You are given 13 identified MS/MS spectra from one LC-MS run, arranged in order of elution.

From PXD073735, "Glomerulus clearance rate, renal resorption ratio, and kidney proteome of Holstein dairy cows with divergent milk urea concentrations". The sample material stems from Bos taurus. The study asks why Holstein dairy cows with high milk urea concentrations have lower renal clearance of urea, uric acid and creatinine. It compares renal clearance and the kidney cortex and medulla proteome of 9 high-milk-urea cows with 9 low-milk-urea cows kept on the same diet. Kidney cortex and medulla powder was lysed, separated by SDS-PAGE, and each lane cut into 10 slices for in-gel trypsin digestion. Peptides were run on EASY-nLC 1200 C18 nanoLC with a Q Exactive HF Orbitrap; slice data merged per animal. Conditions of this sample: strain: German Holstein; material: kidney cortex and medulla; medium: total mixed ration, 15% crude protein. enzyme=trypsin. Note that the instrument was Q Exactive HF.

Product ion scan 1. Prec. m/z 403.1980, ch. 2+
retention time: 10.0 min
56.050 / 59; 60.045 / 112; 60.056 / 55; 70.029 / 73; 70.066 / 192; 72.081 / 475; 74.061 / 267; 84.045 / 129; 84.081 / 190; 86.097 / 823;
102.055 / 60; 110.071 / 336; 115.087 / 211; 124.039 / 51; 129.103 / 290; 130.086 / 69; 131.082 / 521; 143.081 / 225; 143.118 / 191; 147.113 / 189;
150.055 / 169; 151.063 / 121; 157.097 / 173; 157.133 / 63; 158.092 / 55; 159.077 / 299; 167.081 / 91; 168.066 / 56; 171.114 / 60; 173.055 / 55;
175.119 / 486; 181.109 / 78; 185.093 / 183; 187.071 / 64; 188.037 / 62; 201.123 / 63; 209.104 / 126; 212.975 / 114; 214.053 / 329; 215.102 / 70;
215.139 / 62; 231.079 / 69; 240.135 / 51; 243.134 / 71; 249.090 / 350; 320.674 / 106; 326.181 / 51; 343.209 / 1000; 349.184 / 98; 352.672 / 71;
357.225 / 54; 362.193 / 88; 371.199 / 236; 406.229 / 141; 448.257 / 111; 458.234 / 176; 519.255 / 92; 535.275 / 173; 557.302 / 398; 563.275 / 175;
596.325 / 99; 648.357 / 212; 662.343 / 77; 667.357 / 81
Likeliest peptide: TM[Oxidation]VDPAR
Reliability: 99%
Also possible: none
Protein: SURF1-like protein (SURF1, A0AAA9TQL6)
Residues: 145-151
Peak labels: {"Imm-P": 70.066, "Imm-V": 72.081, "a1": 74.061, "y1-NH3": 158.092, "y1": 175.119, "b2-CH4SO": 185.093, "b2-H2O": 231.079, "b2": 249.090, "y6-CH4SO++": 320.674, "y3-NH3": 326.181, "y3": 343.209, "y6++": 352.672, "precursor-CH4SO++": 371.199, "y4": 458.234, "y5": 557.302}

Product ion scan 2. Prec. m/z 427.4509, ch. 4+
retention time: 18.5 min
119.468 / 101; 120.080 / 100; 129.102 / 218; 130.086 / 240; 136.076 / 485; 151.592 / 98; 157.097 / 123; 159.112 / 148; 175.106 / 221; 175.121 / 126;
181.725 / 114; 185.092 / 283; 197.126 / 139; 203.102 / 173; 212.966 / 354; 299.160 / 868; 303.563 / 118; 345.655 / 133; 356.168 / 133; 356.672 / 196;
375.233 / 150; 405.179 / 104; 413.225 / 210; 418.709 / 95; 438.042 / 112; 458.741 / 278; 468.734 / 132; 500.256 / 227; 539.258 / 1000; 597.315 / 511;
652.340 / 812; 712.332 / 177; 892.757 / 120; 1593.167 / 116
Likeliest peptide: M[Oxidation]KEYGEQIDPSTHR
Reliability: 90%
Also possible: none
Protein: Canopy 2 homolog (Zebrafish) (CNPY2, Q1LZ72)
Residues: 89-102
Peak labels: {"Imm-Y": 136.076, "y1": 175.121, "y5++": 299.160, "y6++": 356.672, "b3": 405.179, "y3": 413.225, "y8-NH3++": 468.734, "y4": 500.256, "y5": 597.315, "y6": 712.332}

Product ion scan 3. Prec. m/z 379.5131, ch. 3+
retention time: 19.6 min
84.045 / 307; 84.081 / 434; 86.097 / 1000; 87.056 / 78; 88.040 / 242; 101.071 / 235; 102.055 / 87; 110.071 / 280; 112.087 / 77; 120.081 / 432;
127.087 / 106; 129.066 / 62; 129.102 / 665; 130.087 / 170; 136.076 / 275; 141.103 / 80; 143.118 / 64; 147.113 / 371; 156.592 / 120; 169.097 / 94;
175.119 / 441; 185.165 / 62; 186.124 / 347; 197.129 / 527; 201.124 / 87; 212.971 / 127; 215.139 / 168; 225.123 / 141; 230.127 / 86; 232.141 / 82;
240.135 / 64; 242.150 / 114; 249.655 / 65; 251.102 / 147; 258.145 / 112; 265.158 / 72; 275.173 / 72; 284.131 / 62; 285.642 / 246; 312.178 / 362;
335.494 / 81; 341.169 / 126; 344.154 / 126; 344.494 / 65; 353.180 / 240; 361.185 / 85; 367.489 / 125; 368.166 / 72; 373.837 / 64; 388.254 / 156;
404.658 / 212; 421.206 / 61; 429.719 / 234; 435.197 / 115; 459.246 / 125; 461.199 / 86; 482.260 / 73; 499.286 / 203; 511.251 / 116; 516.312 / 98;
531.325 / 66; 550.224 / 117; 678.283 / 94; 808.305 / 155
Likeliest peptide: DYRDQFHR
Reliability: 99%
Also possible: none
Protein: Protein disulfide-isomerase TMX3 (TMX3, A0AAF6DLF6)
Residues: 283-290
Peak labels: {"Imm-Q-NH3": 84.045, "a1": 88.040, "Imm-Q": 101.071, "Imm-H": 110.071, "Imm-R-NH3": 112.087, "Imm-F": 120.081, "Imm-Y": 136.076, "y2++": 156.592, "y1": 175.119, "y3++": 230.127, "a2": 251.102, "y4-NH3++": 285.642, "y2": 312.178, "y7+++": 341.169, "precursor-NH3+++": 373.837, "y6-NH3++": 421.206, "y6++": 429.719, "b3": 435.197, "y3": 459.246, "y7++": 511.251, "b4": 550.224, "b5": 678.283}

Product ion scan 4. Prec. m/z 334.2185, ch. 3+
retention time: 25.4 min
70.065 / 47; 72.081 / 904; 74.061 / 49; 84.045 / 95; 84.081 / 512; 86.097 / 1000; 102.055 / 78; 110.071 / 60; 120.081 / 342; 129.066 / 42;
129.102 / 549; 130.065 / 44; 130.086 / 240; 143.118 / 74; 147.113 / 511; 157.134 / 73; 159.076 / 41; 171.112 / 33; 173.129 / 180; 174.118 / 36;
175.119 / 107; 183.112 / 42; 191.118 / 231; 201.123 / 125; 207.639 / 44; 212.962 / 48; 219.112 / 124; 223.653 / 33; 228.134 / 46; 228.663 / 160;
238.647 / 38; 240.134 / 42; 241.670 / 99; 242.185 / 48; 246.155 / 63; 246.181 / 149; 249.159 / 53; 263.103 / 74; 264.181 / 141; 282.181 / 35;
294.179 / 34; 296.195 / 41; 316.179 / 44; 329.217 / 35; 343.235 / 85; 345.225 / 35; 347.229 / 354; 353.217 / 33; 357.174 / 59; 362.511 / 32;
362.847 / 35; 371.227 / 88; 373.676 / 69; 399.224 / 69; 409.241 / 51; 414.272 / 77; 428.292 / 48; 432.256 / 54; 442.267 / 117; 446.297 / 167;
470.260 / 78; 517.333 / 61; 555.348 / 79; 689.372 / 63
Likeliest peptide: IKEIAVTVK
Reliability: 99%
Also possible: none
Protein: T-complex protein 1 subunit eta (CCT7, Q2NKZ1)
Residues: 136-144
Peak labels: {"Imm-V": 72.081, "y1++": 74.061, "Imm-E-H2O": 84.045, "Imm-K-NH3": 84.081, "Imm-L/I": 86.097, "Imm-E": 102.055, "y1-H2O": 129.102, "y1-NH3": 130.086, "internal AV-CO": 143.118, "y1": 147.113, "internal AV": 171.112, "internal VT-CO": 173.129, "y3++": 174.118, "internal VT-H2O": 183.112, "internal VT": 201.123, "y4++": 223.653, "b2": 242.185, "y2": 246.181, "y3-H2O": 329.217, "a3": 343.235, "y3": 347.229, "b3-H2O": 353.217, "b3": 371.227, "internal KEIA": 442.267, "y4": 446.297, "y5": 517.333, "b5": 555.348}

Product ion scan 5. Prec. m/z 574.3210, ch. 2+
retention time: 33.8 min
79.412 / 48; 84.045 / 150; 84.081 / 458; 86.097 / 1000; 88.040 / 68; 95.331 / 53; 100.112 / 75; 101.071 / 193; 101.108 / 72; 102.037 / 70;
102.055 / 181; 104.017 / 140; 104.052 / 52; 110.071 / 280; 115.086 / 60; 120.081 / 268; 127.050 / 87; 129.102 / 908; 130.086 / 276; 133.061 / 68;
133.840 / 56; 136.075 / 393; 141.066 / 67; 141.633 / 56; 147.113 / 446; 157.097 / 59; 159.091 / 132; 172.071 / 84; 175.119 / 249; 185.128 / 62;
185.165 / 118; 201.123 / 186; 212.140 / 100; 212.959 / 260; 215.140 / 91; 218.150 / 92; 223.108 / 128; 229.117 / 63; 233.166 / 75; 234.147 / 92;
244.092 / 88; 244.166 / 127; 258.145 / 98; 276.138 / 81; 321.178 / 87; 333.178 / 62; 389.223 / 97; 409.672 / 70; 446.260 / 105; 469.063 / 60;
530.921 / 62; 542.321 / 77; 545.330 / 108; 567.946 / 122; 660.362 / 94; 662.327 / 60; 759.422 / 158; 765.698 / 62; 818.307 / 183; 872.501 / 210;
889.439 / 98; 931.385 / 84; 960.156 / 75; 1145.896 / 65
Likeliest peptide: M[Oxidation]KIVDVIGEK
Reliability: 99%
Also possible: none
Protein: cAMP-dependent protein kinase type II-alpha regulatory subunit (PRKAR2A, P00515)
Residues: 268-277
Peak labels: {"Imm-E-H2O": 84.045, "Imm-K-NH3": 84.081, "Imm-L/I": 86.097, "Imm-D": 88.040, "Imm-K": 101.108, "Imm-E": 102.055, "Imm-M": 104.052, "y1-H2O": 129.102, "y1-NH3": 130.086, "y1": 147.113, "b2-CH4SO": 212.140, "y2-H2O": 258.145, "b2": 276.138, "y3": 333.178, "b3": 389.223, "y4": 446.260, "y5": 545.330, "y6": 660.362, "y7": 759.422, "b8": 872.501}

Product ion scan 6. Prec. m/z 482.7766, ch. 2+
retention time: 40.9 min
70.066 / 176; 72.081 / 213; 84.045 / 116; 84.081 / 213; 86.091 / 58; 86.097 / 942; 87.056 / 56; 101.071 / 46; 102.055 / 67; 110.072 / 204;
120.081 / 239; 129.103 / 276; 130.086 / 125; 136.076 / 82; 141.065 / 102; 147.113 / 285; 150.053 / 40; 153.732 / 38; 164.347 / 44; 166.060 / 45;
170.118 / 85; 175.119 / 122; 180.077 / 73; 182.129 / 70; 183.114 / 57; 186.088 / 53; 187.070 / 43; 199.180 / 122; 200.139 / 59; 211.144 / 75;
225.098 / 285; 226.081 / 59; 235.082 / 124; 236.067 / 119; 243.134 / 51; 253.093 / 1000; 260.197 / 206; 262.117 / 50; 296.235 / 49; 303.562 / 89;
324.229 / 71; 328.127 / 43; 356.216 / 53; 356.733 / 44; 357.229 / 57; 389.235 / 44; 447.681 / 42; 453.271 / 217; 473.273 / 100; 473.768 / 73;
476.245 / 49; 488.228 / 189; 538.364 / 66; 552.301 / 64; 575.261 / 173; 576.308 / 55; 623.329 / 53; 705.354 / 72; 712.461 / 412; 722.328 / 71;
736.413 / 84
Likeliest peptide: DHPLLELK
Reliability: 90%
Also possible: none
Protein: Uncharacterized protein (LOC515578, G3N069)
Residues: 278-285
Peak labels: {"Imm-P": 70.066, "Imm-E-H2O": 84.045, "Imm-K-NH3": 84.081, "Imm-L/I": 86.097, "Imm-E": 102.055, "Imm-H": 110.072, "y1-H2O": 129.103, "y1-NH3": 130.086, "y1": 147.113, "internal PL": 211.144, "a2": 225.098, "b2-H2O": 235.082, "internal LE": 243.134, "b2": 253.093, "y2": 260.197, "internal PLL": 324.229, "internal LLE": 356.216, "y6++": 356.733, "y3": 389.235, "internal PLLE": 453.271, "precursor-H2O++": 473.768, "b5": 576.308, "b6": 705.354, "y6": 712.461}

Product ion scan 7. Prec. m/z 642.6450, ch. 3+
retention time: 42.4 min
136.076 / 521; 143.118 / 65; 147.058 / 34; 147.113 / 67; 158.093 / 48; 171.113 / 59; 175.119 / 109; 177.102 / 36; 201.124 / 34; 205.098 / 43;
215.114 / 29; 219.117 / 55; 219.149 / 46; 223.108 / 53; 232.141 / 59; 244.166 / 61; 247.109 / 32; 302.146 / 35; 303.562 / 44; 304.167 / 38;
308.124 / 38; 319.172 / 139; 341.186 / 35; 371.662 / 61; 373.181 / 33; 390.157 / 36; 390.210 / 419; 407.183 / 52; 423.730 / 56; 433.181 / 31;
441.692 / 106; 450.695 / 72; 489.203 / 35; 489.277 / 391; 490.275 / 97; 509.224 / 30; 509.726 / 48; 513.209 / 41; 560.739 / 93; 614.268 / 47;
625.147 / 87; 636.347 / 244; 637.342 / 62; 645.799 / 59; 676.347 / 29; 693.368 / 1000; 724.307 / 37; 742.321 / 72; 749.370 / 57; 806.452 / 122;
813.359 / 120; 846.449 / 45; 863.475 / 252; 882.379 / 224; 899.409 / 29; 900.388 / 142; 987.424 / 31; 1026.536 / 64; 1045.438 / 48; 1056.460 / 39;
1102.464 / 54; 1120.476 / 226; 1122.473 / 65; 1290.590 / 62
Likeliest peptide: M[Oxidation]VEHTQASYGLGFVASGR
Reliability: 99%
Also possible: none
Protein: medium-chain acyl-CoA ligase (ACSM5, E1BHV3)
Residues: 239-256
Peak labels: {"Imm-Y": 136.076, "internal GL-CO": 143.118, "y1-NH3": 158.093, "internal GL": 171.113, "y1": 175.119, "internal GF-CO": 177.102, "internal GF": 205.098, "y2-NH3": 215.114, "a2": 219.117, "y2": 232.141, "b2": 247.109, "y3-NH3": 302.146, "internal GFV": 304.167, "internal SYG": 308.124, "y3": 319.172, "b6++": 371.662, "y4-NH3": 373.181, "y4": 390.210, "b7++": 407.183, "y9-NH3++": 423.730, "b8-H2O++": 441.692, "b8++": 450.695, "y5": 489.277, "b4": 513.209, "b10++": 560.739, "b5": 614.268, "y6": 636.347, "b12++": 645.799, "y7-NH3": 676.347, "y7": 693.368, "b6-H2O": 724.307, "b6": 742.321, "y8": 806.452, "b7": 813.359, "y9-NH3": 846.449, "y9": 863.475, "b8-H2O": 882.379, "b8": 900.388, "y10": 1026.536, "b9-H2O": 1045.438, "b10-H2O": 1102.464, "b10": 1120.476, "b12": 1290.590}

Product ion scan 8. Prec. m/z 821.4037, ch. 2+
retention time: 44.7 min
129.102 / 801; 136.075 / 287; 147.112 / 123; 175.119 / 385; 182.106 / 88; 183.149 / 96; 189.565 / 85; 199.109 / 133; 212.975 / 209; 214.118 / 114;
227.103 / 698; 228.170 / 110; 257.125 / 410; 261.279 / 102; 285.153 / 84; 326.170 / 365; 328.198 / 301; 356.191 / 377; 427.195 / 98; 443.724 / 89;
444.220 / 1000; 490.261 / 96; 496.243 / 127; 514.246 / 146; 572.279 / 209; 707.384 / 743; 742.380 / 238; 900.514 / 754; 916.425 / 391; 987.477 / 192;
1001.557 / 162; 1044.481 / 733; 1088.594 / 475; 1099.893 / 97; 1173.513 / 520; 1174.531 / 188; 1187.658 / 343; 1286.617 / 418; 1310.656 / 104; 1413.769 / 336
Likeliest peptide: AANVLEGAC[Propionamide]GLQPGDR
Reliability: 99%
Also possible: none
Protein: medium-chain acyl-CoA ligase (ACSM5, E1BHV3)
Residues: 102-117
Peak labels: {"y1": 175.119, "internal NV": 214.118, "b3": 257.125, "a4": 328.198, "b4": 356.191, "y4-NH3": 427.195, "y4": 444.220, "y5": 572.279, "y7": 742.380, "y8": 916.425, "y9": 987.477, "y10": 1044.481, "y11": 1173.513, "y12": 1286.617}

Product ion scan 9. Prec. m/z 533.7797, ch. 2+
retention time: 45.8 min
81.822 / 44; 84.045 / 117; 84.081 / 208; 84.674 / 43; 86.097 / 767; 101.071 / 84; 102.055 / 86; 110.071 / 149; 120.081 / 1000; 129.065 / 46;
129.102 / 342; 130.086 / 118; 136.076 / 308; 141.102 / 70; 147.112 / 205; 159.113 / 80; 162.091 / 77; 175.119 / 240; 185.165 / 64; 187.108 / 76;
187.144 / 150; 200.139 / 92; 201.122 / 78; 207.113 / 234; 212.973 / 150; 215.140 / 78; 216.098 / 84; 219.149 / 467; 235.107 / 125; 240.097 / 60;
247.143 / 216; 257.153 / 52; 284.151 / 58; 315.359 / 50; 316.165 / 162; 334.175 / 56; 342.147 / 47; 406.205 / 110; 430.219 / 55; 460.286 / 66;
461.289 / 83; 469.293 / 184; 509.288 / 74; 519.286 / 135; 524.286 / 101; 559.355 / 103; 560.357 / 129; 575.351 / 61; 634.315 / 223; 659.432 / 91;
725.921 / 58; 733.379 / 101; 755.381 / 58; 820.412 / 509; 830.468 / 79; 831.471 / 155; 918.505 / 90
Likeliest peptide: VFSVDISGSR
Reliability: 99%
Also possible: none
Protein: Low-density lipoprotein receptor-related protein 2 (LRP2, F1N6H1)
Residues: 449-458
Peak labels: {"Imm-L/I": 86.097, "Imm-F": 120.081, "internal SV-CO": 159.113, "y1": 175.119, "internal SV": 187.108, "internal IS": 201.122, "internal FS-CO": 207.113, "a2": 219.149, "internal FS": 235.107, "b2": 247.143, "b3-H2O": 316.165, "b3": 334.175, "y4": 406.205, "y5": 519.286, "y6": 634.315, "y7": 733.379, "y8": 820.412}

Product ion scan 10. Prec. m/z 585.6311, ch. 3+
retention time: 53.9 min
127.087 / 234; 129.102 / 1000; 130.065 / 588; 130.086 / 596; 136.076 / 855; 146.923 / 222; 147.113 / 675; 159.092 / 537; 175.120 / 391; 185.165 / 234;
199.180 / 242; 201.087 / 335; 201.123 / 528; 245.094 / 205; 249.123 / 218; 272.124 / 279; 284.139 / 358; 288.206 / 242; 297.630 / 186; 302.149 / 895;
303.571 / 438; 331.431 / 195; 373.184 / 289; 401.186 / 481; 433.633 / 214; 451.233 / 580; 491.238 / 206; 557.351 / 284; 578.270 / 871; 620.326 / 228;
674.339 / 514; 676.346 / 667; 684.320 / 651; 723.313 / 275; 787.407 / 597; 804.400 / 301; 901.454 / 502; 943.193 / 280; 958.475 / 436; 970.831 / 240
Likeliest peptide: VGPM[Oxidation]PWLGPQTDEAIK
Reliability: 90%
Also possible: none
Protein: Ferrochelatase, mitochondrial (FECH, P22600)
Residues: 298-313
Peak labels: {"a2": 129.102, "y1-NH3": 130.086, "y1": 147.113, "Imm-W": 159.092, "b4": 401.186, "y8++": 451.233, "y11-H2O++": 620.326, "y6": 676.346, "b6": 684.320, "y7": 804.400, "y8": 901.454, "y9": 958.475}

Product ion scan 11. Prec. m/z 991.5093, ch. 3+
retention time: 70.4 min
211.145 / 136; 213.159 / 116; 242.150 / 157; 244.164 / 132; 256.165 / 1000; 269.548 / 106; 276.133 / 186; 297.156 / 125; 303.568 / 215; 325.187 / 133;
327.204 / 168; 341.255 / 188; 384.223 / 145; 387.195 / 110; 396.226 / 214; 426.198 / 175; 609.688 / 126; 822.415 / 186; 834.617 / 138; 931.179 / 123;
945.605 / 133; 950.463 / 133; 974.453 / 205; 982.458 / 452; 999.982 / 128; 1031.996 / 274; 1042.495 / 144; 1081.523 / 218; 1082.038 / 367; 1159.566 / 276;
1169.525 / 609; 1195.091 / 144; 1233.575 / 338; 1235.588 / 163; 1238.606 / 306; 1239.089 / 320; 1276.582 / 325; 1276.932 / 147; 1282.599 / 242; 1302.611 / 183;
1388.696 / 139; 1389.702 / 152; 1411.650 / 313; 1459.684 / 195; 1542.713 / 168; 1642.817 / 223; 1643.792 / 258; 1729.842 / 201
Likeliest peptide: IAALQSAGVVVSM[Oxidation]SPAQLGTTMYKEFEK
Reliability: 90%
Also possible: none
Protein: Succinate--CoA ligase [ADP/GDP-forming] subunit alpha, mitochondrial (SUCLG1, Q58DR8)
Residues: 315-342
Peak labels: {"b3": 256.165, "internal PAQ": 297.156, "internal AGVV": 327.204, "internal AALQ": 384.223, "y17-CH4SO++": 950.463, "y7": 974.453, "y17++": 982.458, "y18++": 1031.996, "y19++": 1081.523, "y21++": 1159.566, "y22++": 1195.091, "y10": 1233.575, "y23++": 1238.606, "y14": 1642.817, "y15": 1729.842}

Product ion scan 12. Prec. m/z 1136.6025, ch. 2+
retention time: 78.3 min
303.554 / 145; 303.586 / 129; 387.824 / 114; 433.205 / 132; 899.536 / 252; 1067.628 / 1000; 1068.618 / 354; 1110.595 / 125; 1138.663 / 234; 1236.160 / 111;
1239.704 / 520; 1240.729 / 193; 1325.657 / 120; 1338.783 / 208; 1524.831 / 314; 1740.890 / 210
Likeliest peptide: LGFDVSEGEVTAPAPAAC[Propionamide]LILK
Reliability: 90%
Also possible: none
Protein: Phospholysine phosphohistidine inorganic pyrophosphate phosphatase (LHPP, Q0VD18)
Residues: 71-92
Peak labels: {"b4": 433.205, "y8": 899.536, "y10": 1067.628, "y11": 1138.663, "y12": 1239.704, "y13": 1338.783, "y15": 1524.831, "y17": 1740.890}

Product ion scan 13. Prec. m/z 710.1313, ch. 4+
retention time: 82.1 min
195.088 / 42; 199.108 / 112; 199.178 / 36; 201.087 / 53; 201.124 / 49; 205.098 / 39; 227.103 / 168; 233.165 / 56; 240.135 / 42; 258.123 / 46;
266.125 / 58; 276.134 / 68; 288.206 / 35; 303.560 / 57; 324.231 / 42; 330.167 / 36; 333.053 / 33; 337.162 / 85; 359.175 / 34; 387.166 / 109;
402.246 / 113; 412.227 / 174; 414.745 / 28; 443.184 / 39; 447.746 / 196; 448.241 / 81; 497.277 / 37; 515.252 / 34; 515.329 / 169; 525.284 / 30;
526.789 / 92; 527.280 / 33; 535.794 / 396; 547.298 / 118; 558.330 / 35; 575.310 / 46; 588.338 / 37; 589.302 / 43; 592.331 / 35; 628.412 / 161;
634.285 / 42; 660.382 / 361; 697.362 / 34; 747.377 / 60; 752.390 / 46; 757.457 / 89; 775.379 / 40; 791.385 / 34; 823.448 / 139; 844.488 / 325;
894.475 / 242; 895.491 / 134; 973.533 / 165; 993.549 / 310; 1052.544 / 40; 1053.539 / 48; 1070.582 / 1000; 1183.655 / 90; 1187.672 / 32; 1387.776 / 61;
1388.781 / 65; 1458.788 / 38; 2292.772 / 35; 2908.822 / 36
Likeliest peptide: GHAAPILYAVWAEAGFLPESELLNLR
Reliability: 99%
Also possible: none
Protein: Transketolase (TKT, Q6B855)
Residues: 76-101
Peak labels: {"b2": 195.088, "internal PE-CO": 199.108, "internal AE": 201.087, "internal GF": 205.098, "internal PE": 227.103, "internal AAP": 240.135, "internal WA": 258.123, "b3": 266.125, "internal AGF": 276.134, "y2": 288.206, "internal SEL": 330.167, "b4": 337.162, "internal WAE": 387.166, "y3": 402.246, "b8++": 412.227, "b9++": 447.746, "b10++": 497.277, "y4": 515.329, "y9-H2O++": 526.789, "y9-NH3++": 527.280, "y9++": 535.794, "b6": 547.298, "internal PILYA": 558.330, "y10++": 592.331, "y5": 628.412, "b7": 660.382, "y6": 757.457, "b8": 823.448, "y7": 844.488, "b9": 894.475, "y8": 973.533, "b10": 993.549, "y9": 1070.582, "y10": 1183.655, "y12": 1387.776, "y12 isotope": 1388.781, "y13": 1458.788}